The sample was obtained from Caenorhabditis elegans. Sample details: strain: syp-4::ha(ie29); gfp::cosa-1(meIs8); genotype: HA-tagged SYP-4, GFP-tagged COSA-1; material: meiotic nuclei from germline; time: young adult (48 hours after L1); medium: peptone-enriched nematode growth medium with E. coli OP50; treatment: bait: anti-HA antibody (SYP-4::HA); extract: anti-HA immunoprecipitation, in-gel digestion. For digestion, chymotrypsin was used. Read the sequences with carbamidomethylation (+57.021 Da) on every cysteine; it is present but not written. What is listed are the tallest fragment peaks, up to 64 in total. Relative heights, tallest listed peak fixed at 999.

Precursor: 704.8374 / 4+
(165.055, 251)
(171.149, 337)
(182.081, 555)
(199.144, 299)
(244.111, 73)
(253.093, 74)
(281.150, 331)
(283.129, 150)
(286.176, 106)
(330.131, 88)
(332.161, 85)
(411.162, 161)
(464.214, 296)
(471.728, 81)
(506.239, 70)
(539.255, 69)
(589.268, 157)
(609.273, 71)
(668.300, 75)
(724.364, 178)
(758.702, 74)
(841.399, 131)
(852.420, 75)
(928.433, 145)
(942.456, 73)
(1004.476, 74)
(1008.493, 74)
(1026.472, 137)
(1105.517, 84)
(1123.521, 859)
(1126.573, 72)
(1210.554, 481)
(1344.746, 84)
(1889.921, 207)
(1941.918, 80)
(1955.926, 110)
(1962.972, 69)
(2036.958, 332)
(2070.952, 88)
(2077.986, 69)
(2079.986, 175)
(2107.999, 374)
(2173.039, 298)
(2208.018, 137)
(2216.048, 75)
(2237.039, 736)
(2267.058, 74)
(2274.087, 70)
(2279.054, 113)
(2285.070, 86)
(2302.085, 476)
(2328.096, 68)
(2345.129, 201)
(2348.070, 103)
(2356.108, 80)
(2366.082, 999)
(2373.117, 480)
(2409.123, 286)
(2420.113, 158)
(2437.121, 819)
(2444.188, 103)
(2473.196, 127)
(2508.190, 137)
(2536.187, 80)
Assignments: 182.081 is y1 +Y, 281.150 is y2 +V, 411.162 is b4, 539.255 is b5 +K, 668.300 is b6 +E, 1889.921 is b16, 2036.958 is b17 +M[Oxidation], 2107.999 is b18 +A, 2237.039 is b19 +E, 2366.082 is b20 +E, 2437.121 is b21 +A, 2536.187 is b22 +V, 2173.039 is b19-CH4SO, 2302.085 is b20-CH4SO, 2348.070 is b20-H2O, 2373.117 is b21-CH4SO, 1210.554 is b21-NH3 2+, 2409.123 is a21, 2508.190 is a22, 171.149 is int(VV-CO), 199.144 is int(VV), 253.093 is int(HD), 330.131 is int(AEE)
ID: ASHDKEPERKPRSNEQM[Oxidation]AEEAVVY - 0.90
Modifications: oxidation on M17 | Formula: C117H186N36O43S | Calculated mass: 2815.3195 Da | Share of listed intensity explained: 60% | Bonds covered: 11 of 23 | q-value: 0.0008 | From protein: Nitrilase and fragile histidine triad fusion protein NitFhit (nft-1, O76463) | Protein positions: 413-436 | Precursor neutral mass: 2815.320 Da | Residues whose order the peaks leave open: A1-D4, P7-Q16